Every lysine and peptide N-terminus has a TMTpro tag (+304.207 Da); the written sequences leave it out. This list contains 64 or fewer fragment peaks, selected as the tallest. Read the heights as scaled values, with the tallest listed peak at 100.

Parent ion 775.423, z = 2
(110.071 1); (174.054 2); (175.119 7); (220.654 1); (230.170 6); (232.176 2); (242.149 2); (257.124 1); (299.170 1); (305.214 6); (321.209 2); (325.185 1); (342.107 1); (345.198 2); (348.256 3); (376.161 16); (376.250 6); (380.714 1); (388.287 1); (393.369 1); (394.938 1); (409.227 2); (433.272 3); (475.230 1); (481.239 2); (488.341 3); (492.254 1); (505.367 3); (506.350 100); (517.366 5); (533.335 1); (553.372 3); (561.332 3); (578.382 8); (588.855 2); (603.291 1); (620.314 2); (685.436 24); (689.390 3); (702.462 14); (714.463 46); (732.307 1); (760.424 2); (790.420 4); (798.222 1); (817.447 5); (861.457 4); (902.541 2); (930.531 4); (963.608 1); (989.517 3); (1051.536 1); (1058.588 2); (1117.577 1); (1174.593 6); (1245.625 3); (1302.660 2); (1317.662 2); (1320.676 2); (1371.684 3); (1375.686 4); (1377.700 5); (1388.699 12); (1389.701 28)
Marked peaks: 175.119 (y1 +R); 492.254 (y3 +VW[+31.9898]); 620.314 (y4 +Q); 790.420 (y6 +GL); 861.457 (y7 +A); 989.517 (y8 +Q); 1117.577 (y9 +Q); 1174.593 (y10 +G); 376.250 (b1 +A); 433.272 (b2 +G); 561.332 (b3 +Q); 689.390 (b4 +Q); 760.424 (b5 +A); 817.447 (b6 +G); 930.531 (b7 +L); 1058.588 (b8 +Q); 376.161 (y2-NH3); 475.230 (y3-NH3); 603.291 (y4-NH3); 348.256 (a1); 533.335 (a3); 902.541 (a7); 242.149 (AGL internal); 257.124 (QAG internal); 299.170 (GLQ internal); 305.214 (intact tag)
Proposed peptide: AGQQAGLQVW[+31.9898]R
Match probability: 0.90
Mods: dioxidation on W10; Theoretical neutral mass: 1548.8333 Da; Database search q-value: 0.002; Observed mass: 1548.831 Da; Order taken from the database: V9-W10

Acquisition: The biological material was derived from Mus musculus. Conditions of this sample: strain: C57BL/6J; genotype: wild type; mixed in run: ages 6, 15, 24 and 30 months. Protein digestion was performed with trypsin. MS instrument: Orbitrap Fusion Lumos.